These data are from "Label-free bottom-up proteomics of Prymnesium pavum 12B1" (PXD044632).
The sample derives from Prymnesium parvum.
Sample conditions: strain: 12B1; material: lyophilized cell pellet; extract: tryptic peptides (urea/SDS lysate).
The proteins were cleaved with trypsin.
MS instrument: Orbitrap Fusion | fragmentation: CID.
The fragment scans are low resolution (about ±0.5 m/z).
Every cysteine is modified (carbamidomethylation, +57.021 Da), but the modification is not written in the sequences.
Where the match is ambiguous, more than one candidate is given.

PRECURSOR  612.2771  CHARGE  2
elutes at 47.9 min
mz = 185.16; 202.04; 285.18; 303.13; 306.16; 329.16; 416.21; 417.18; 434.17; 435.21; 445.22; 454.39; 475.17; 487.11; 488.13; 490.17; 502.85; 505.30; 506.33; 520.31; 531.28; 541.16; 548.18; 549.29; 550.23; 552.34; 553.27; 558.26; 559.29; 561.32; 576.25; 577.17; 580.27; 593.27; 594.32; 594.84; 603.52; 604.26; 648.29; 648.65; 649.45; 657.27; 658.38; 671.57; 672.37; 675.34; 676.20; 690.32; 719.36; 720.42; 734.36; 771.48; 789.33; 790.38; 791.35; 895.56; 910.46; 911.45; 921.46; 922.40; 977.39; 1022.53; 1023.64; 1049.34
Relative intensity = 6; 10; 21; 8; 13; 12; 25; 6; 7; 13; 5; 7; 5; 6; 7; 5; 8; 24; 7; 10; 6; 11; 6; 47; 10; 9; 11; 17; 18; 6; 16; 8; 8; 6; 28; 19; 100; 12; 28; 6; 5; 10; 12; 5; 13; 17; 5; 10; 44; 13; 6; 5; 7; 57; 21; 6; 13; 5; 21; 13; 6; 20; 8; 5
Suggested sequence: NSTMAAVNEMR, 99%
Molecular formula: C47H82N16O18S2
Theoretical neutral mass: 1222.5434 Da
Error: -3.1 ppm
Bonds covered: 9 of 10
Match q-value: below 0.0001
From protein: G-protein coupled receptors family 3 profile domain-containing protein (AB1Y20_019738, A0AB34JVB2)
Position in protein: 783-793
Taxon: Prymnesium parvum
Precursor neutral mass: 1222.540 Da
Peak labels: 603.52 is prec-H2O++, 790.38 is y7, 549.29 is y4, 719.36 is y6, 648.29 is y5, 416.21 is b4-H2O, 505.30 is b5, 921.46 is y8, 285.18 is b3-H2O, 791.35 is y7 iso1, 1022.53 is y9, 559.29 is b6-NH3, 675.34 is b7, 558.26 is b6-H2O, 576.25 is b6, 720.42 is y6 iso1, 435.21 is y3, 922.40 is y8 iso1, 306.16 is y2, 658.38 is b7-NH3, 202.04 is b2, 657.27 is b7-H2O, 550.23 is y4 iso1, 1023.64 is y9 iso1, 303.13 is b3, 506.33 is b5 iso1, 434.17 is b4, 488.13 is b5-NH3, 789.33 is b8, 185.16 is b2-NH3, 531.28 is y4-H2O, 771.48 is b8-H2O, 676.20 is b7 iso1, 1049.34 is b10